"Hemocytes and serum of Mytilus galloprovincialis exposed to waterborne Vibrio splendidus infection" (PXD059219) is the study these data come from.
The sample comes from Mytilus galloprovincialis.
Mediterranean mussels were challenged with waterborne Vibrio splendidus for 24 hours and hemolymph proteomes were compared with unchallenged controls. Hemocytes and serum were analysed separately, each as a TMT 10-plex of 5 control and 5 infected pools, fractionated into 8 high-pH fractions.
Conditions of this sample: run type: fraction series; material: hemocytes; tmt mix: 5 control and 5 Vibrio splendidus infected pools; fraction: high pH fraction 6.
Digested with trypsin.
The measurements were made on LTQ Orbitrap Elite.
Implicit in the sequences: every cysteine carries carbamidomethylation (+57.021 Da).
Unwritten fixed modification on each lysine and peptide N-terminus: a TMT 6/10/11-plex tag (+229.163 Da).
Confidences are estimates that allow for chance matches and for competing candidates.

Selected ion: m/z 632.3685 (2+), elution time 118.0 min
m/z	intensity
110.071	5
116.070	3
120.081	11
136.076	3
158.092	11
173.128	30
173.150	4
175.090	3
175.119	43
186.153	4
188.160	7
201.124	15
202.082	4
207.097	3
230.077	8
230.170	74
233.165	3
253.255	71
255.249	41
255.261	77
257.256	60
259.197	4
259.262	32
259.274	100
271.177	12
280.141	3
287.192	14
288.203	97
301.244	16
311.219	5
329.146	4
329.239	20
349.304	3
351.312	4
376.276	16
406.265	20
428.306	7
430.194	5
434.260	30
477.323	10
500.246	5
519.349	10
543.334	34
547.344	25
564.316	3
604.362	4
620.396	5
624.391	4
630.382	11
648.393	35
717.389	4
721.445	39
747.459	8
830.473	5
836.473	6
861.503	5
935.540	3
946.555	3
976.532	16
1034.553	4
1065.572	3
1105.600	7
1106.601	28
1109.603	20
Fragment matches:
* 120.08 = imm. F
* 158.09 = y1-NH3
* 175.12 = y1
* 230.17 = cleaved tag
* 259.20 = a1
* 271.18 = y2-NH3
* 287.19 = b1
* 288.20 = y2
* 329.15 = internal VND
* 406.27 = a2
* 430.19 = internal TVND
* 434.26 = b2
* 500.25 = y4-NH3
* 519.35 = a3
* 547.34 = b3
* 620.40 = a4
* 630.38 = b4-H2O
* 648.39 = b4
* 717.39 = y6
* 747.46 = b5
* 830.47 = y7
* 861.50 = b6
* 976.53 = b7
ID: GFITVNDLR (confidence 99%)
Elemental formula: C54[13C]4H95N14[15N]O16
Error: +3.1 ppm
Explained intensity: 39%
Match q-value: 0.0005
Organism: Mytilus galloprovincialis
Order not fixed by the main ion series: none